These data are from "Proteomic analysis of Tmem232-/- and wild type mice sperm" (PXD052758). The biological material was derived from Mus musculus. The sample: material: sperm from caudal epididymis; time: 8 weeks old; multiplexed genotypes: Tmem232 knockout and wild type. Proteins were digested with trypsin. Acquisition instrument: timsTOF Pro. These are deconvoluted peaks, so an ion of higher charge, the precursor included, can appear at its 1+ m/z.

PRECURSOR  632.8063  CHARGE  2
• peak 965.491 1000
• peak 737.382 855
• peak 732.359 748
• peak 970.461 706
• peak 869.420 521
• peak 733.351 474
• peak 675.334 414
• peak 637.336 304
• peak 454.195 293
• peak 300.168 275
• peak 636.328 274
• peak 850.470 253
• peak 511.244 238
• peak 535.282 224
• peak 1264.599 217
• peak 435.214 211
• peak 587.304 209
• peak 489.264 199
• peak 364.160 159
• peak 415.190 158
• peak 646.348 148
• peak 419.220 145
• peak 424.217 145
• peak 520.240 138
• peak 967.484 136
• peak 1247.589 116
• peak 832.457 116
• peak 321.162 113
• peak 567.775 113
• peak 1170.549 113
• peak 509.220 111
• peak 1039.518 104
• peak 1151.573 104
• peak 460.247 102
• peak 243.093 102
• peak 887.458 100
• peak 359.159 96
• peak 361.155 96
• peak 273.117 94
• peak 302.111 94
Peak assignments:
y4 489.264
y5 +W 675.334
y6 +G 732.359
y7 +H 869.420
y7(2+) 435.214
y8 +T 970.461
b7-H2O(2+) 415.190
precursor 1264.599
Best candidate: FFTHGWAGWR
P(correct): 99%
Not ruled out: -
Modified residues: none
Formula: C63H77N17O12
Share of listed intensity explained: 32%
Precursor neutral mass: 1263.598 Da